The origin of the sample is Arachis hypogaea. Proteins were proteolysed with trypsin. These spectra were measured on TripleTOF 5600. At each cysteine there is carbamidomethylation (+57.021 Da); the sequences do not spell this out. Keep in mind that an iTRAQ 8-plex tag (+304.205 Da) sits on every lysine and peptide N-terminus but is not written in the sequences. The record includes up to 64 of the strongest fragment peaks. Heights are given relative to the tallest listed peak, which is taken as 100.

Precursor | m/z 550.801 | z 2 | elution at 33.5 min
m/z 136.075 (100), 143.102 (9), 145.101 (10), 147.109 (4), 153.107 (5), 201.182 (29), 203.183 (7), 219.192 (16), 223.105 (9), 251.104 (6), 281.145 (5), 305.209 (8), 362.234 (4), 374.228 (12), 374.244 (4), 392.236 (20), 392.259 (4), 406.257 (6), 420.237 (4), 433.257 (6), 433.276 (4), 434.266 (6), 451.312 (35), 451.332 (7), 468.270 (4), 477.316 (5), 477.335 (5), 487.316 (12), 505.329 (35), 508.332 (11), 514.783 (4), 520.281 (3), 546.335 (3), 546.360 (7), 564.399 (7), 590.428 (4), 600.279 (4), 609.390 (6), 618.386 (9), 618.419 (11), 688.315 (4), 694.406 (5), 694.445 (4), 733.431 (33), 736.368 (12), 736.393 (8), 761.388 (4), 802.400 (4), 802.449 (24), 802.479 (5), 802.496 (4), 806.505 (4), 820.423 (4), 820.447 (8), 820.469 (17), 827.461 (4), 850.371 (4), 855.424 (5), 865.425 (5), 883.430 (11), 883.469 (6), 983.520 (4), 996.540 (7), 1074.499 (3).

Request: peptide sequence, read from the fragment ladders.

With m/z 550.801 and charge 2+, the precursor has a neutral mass of 1099.587 Da.

b series, read from the N-terminus, beginning at a proton (1.007):
b1 392.236: +391.229 = S with the terminal +304.21
b2 505.329: +113.093 = L/I
b3 618.419: +113.090 = L/I
b4 733.431: +115.012 = D
b5 820.469: +87.038 = S
b6 983.520: +163.051 = Y
MH+ less water exceeds the last b ion by 99.06, corresponding to V

Matched peptide: SLIDSYV. Calculated mass: 1099.607 Da. Note that the steps do not separate L from I.

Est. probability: 0.99
Annotated peaks:
136.08 imm Y
223.11 internal SY-CO
251.10 internal SY
281.15 y2
305.21 whole tag
392.24 b1
477.34 a2
487.32 b2-H2O
505.33 b2
590.43 a3
618.42 b3
733.43 b4
802.45 b5-H2O
820.47 b5
983.52 b6